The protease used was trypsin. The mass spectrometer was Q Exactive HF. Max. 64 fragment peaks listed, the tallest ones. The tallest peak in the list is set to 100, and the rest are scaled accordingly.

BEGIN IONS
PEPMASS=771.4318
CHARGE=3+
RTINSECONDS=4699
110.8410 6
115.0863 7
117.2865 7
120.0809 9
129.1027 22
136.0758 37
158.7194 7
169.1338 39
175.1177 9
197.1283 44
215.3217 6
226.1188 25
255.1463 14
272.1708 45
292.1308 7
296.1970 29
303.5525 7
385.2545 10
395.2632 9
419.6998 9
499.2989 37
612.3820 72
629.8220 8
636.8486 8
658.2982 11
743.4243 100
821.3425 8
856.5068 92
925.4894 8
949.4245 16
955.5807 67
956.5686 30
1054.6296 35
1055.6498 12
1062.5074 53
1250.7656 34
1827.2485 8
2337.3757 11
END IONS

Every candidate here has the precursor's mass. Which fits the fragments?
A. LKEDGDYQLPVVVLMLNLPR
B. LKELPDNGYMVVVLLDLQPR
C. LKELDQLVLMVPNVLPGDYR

Answer: A (LKEDGDYQLPVVVLMLNLPR). The b and y ion matches total 14 for A, 2 for B and 1 for C.

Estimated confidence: confident
Explained peaks: 136.0758 is imm(Y) | 169.1338 is internal-PV-CO | 175.1177 is y1+ | 197.1283 is internal-PV | 255.1463 is y2-NH3+ | 272.1708 is y2+ | 292.1308 is internal-YQ | 296.1970 is internal-PVV | 385.2545 is y3+ | 395.2632 is internal-PVVV | 499.2989 is y4+ | 612.3820 is y5+ | 629.8220 is b11++ | 658.2982 is b6+ | 743.4243 is y6+ | 856.5068 is y7+ | 949.4245 is b8+ | 955.5807 is y8+ | 1054.6296 is y9+ | 1062.5074 is b9+ | 1250.7656 is y11+